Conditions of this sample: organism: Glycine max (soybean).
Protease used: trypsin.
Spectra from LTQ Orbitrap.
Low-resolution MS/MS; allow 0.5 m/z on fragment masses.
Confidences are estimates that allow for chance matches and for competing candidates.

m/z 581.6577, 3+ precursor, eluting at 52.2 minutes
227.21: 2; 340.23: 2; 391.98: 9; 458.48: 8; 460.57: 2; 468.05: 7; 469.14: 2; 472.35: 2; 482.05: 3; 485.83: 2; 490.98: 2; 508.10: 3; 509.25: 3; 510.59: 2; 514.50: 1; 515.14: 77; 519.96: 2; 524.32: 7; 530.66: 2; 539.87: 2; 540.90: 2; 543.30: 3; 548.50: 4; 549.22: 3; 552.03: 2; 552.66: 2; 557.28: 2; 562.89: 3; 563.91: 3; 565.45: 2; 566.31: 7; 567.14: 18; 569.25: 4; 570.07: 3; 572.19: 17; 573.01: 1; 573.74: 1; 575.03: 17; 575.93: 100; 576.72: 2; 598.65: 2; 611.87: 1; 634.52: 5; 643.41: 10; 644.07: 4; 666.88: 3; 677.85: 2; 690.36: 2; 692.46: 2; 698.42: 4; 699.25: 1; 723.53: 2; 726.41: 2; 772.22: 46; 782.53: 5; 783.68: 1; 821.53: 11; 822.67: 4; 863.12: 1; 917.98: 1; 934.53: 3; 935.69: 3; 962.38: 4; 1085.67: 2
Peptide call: VTPLHFQHPLDPLTK
ID confidence: 99%
Elemental formula: C82H127N21O21
Theoretical neutral mass: 1741.9515 Da
Precursor error: -0.2 ppm
Residues whose order the peaks leave open: V1-T2, P3-L4, F6-H8, P9-D11, P12-K15
Fragment assignments:
* 458.48 = y4
* 391.98 = y7++
* 666.88 = y11++
* 772.22 = y13++
* 515.14 = y13+++
* 548.50 = b5
* 643.41 = b11++
* 575.93 = precursor-H2O+++